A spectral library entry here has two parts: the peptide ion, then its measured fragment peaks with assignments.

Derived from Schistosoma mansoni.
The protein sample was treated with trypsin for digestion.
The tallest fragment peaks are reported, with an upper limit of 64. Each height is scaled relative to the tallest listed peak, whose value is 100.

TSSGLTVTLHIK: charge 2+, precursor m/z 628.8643
- 87.056=6
- 88.993=5
- 91.055=5
- 101.072=10
- 102.055=16
- 110.072=67 imm. H
- 119.050=4
- 120.081=20
- 129.103=63 y1-H2O
- 130.087=11 y1-NH3
- 136.076=100
- 143.081=7
- 143.118=5
- 147.077=4
- 147.113=24 y1
- 161.092=33 a2
- 171.077=9 b2-H2O
- 173.129=29
- 175.119=28
- 185.092=8
- 187.072=5
- 189.087=6 b2
- 193.097=4
- 199.531=7
- 199.544=9
- 201.123=6
- 211.144=5
- 212.103=8
- 215.138=7
- 233.129=14
- 238.289=5
- 240.135=7
- 244.092=4
- 251.150=10
- 256.149=5
- 260.198=10 y2
- 265.119=4
- 266.150=8
- 284.160=10
- 313.185=11
- 327.166=6
- 352.200=4 int(TLH)
- 367.645=4
- 397.256=20 y3
- 401.287=7
- 413.203=41
- 431.260=9
- 509.283=8
- 510.343=5 y4
- 552.316=6
- 569.296=5
- 611.385=12 y5
- 663.348=6
- 700.450=6
- 710.455=11 y6
- 763.446=42
- 779.323=8
- 811.500=52 y7
- 828.055=7
- 900.509=7
- 901.364=8
- 943.013=7
- 944.899=7
- 1068.646=16 y10
Assignment confidence: 0.99

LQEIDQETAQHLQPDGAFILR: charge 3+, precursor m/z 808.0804
- 173.129=6
- 175.119=15 y1
- 185.128=6
- 197.128=5
- 201.123=6
- 208.096=7
- 215.139=6
- 216.098=7 int(DQ-CO)
- 225.123=13 b2-NH3
- 241.081=4
- 242.149=30 b2
- 244.093=8 int(DQ)
- 251.149=5 int(HL)
- 258.108=9 int(QE)
- 288.202=5 y2
- 298.211=4
- 354.166=6 b3-NH3
- 361.213=5
- 371.192=22 b3
- 379.207=5 int(QHL)
- 676.415=69 y6
- 681.282=4
- 689.365=4 y12-NH3++
- 791.446=5 y7
- 810.330=4
- 862.407=29
- 871.474=4 y8-NH3
- 888.494=100 y8
- 895.434=5
- 919.430=4
- 923.425=7
- 961.487=4
- 969.528=5
- 969.985=4 y17++
- 970.511=11
- 971.533=4
- 992.499=4
- 998.540=5 y9-H2O
- 999.530=17 y9-NH3
- 1016.555=42 y9
- 1026.530=5 y18++
- 1034.448=4
- 1039.471=7
- 1051.481=5
- 1052.467=10
- 1091.561=5
- 1104.535=8
- 1129.635=42 y10
- 1131.651=5
- 1138.542=8 b10-H2O
- 1155.620=5
- 1164.559=4
- 1219.562=5
- 1259.563=5
- 1266.694=55 y11
- 1298.666=6
- 1318.636=7
- 1394.762=10 y12
- 1465.786=10 y13
- 1566.840=13 y14
- 1695.880=6 y15
- 1806.905=13 y16-NH3
- 2052.047=5 y18
- 2124.040=5
Assignment confidence: 0.99

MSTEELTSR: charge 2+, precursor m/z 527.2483
- 74.061=22 imm. T
- 84.045=14 imm. E-H2O
- 84.081=19
- 86.097=76 imm. L/I
- 101.071=4
- 102.055=5 imm. E
- 104.053=74 imm. M
- 110.072=6
- 112.087=4 imm. R-NH3
- 113.071=3
- 120.081=5
- 129.102=15
- 143.082=6
- 143.118=6
- 146.064=24
- 158.093=7 y1-NH3
- 159.077=5
- 161.092=5
- 171.076=8
- 173.129=5
- 175.119=24 y1
- 185.092=4
- 191.085=27 a2
- 201.069=8 b2-H2O
- 201.124=4
- 203.103=10 int(TE-CO)
- 213.087=7 int(TE-H2O)
- 215.139=4 int(LT)
- 219.080=14 b2
- 231.097=12 int(TE)
- 261.155=5
- 262.151=9 y2
- 284.107=4
- 301.162=5
- 302.117=11 b3-H2O
- 342.131=8
- 345.196=7
- 346.173=5 y3-NH3
- 347.204=14
- 363.198=21 y3
- 390.210=8
- 462.231=4
- 476.283=55 y4
- 499.299=6
- 503.295=9
- 507.280=5
- 535.274=12
- 563.279=19
- 587.316=10 y5-H2O
- 605.326=89 y5
- 618.310=18
- 631.353=12
- 636.323=10
- 694.318=19
- 716.355=14 y6-H2O
- 732.399=36
- 734.368=65 y6
- 781.350=62
- 835.416=100 y7
- 845.484=23
- 886.425=12
- 894.437=7
- 904.433=10 y8-H2O
- 922.448=96 y8
Assignment confidence: 0.99

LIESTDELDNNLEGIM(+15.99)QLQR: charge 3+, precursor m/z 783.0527
- 171.113=4 int(GI)
- 175.119=24 y1
- 185.165=12
- 198.788=5
- 199.071=4 int(ES-H2O)
- 199.181=73 a2
- 213.160=12
- 215.139=10 int(IE-CO)
- 217.082=5 int(ES)
- 217.133=7
- 227.175=30 b2
- 229.094=5 int(NN)
- 230.077=5 int(DN)
- 243.134=11 int(IE)
- 244.166=6
- 245.077=7 int(DE)
- 276.102=5 int(M(+15.99)Q)
- 286.151=5 y2-NH3
- 303.177=22 y2
- 327.094=4
- 346.125=5 int(TDE)
- 356.217=7 b3
- 358.162=5 int(DEL)
- 395.457=4
- 415.145=9
- 416.261=13 y3
- 433.156=6 int(ESTD)
- 440.178=4
- 457.206=5 int(LDNN)
- 527.294=5 y4-NH3
- 544.189=5
- 544.320=27 y4
- 546.242=4
- 575.351=5
- 627.358=36 y5-CH4SO
- 659.325=6 b6
- 675.282=5
- 691.357=56 y5
- 740.442=10 y6-CH4SO
- 770.357=6 b7-H2O
- 788.364=8 b7
- 797.463=100 y7-CH4SO
- 804.440=7 y6
- 861.459=94 y7
- 893.484=8
- 901.446=4 b8
- 908.498=10
- 909.488=6
- 926.505=93 y8-CH4SO
- 972.492=9 y8-H2O
- 990.503=81 y8
- 994.531=6
- 1000.376=4
- 1000.490=5
- 1016.479=8 b9
- 1039.590=19 y9-CH4SO
- 1103.580=12 y9
- 1109.560=6
- 1110.560=21
- 1227.542=8 b11-NH3
- 1238.597=5
- 1239.602=22
- 1352.690=19
- 1581.676=11
Assignment confidence: 0.99